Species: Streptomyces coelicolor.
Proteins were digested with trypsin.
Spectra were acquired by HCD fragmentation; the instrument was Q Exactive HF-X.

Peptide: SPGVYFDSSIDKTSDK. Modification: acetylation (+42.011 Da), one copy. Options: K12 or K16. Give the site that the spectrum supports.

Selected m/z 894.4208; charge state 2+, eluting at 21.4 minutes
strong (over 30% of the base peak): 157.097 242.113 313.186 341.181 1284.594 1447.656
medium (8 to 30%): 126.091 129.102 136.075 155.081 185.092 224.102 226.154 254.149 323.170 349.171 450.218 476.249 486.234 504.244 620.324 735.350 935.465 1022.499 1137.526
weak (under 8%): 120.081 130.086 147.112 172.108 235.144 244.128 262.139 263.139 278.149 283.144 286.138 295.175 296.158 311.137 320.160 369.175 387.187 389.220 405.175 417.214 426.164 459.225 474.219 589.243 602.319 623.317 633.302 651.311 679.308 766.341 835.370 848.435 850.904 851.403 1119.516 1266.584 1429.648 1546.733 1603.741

The modification must be on K12, not on K16, to fit y1 at 147.112, y3 at 349.171 and y4 at 450.218. Localized to K12: SPGVYFDSSIDK(ac)TSDK.

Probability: 99%
Peaks accounted for: 120.081 (F immonium); 126.091 (K(ac)-NH3 immonium); 129.102 (y1-H2O); 130.086 (y1-NH3); 136.075 (Y immonium); 147.112 (y1); 155.081 (int(PG)); 157.097 (a2); 185.092 (b2); 224.102 (b3-H2O); 235.144 (int(VY-CO)); 242.113 (b3); 244.128 (y2-H2O); 254.149 (int(PGV)); 262.139 (y2); 263.139 (int(VY)); 283.144 (int(YF-CO)); 286.138 (int(DK(ac))); 311.137 (int(YF)); 313.186 (a4); 320.160 (int(GVY)); 323.170 (b4-H2O); 341.181 (b4); 349.171 (y3); 369.175 (int(DK(ac)T-H2O)); 387.187 (int(DK(ac)T)); 417.214 (int(PGVY)); 426.164 (int(YFD)); 450.218 (y4); 474.219 (int(DK(ac)TS)); 476.249 (a5); 486.234 (b5-H2O); 504.244 (b5); 602.319 (y5-H2O); 620.324 (y5); 623.317 (a6); 633.302 (b6-H2O); 651.311 (b6); 679.308 (int(PGVYFD)); 735.350 (y6); 766.341 (b7); 848.435 (y7); 850.904 (y15²⁺); 851.403 (y15²⁺ 13C); 935.465 (y8); 1022.499 (y9); 1119.516 (y10-H2O); 1137.526 (y10); 1266.584 (y11-H2O); 1284.594 (y11); 1429.648 (y12-H2O); 1447.656 (y12); 1546.733 (y13); 1603.741 (y14)